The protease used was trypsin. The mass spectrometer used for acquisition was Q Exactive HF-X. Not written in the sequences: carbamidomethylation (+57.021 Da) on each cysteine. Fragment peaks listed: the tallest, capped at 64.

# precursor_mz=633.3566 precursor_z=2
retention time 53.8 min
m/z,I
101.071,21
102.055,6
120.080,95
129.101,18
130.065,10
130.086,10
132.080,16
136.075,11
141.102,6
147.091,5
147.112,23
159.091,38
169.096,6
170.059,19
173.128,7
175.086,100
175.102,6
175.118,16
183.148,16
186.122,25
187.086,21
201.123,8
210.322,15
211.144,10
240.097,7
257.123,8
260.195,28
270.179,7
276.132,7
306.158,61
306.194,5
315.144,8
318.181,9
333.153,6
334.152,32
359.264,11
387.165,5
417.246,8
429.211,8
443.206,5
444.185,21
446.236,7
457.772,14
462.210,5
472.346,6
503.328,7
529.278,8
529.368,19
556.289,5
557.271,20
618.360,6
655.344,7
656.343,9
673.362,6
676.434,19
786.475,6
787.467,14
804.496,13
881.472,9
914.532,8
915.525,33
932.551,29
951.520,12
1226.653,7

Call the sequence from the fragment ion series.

Neutral mass 1264.699 Da (precursor m/z 633.3566, 2+).

Beginning at water plus a proton (19.018), read the y ions from the C-terminus:
y1 147.112: +128.094 = K
y2 260.195: +113.083 = L/I
y3 359.264: +99.069 = V
y4 472.346: +113.082 = L/I
y5 529.368: +57.022 = G
y6 676.434: +147.066 = F
y7 804.496: +128.062 = Q
y8 932.551: +128.055 = Q
How far from the last y ion to MH+? 333.15 = a gap consistent with F + W

b series, reading in from the N-terminus, initial value a proton (1.007):
b2 334.152: +333.145 = a gap consistent with F + W
b3 462.210: +128.058 = Q

Reading, N- to C-terminus: [gap 333.145]QQFGLVLK (unresolved stretches are given as masses). I and L are not distinguished.

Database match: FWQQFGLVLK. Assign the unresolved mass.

- FW: calculated 333.148, observed 333.145
The peptide's calculated mass is 1264.697 Da.

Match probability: 0.99
Interpreted peaks: imm Q at 101.071, imm F at 120.080, y1-H2O at 129.101, y1-NH3 at 130.086, y1 at 147.112, imm W at 159.091, int QQ at 257.123, y2 at 260.195, int GLV at 270.179, int QF at 276.132, a2 at 306.158, int WQ at 315.144, int FGL at 318.181, int QFG at 333.153, b2 at 334.152, y3 at 359.264, int FGLV at 417.246, int QFGL at 446.236, b3 at 462.210, y4 at 472.346, y5 at 529.368, y6 at 676.434, y7-NH3 at 787.467, y7 at 804.496, y8-NH3 at 915.525, y8 at 932.551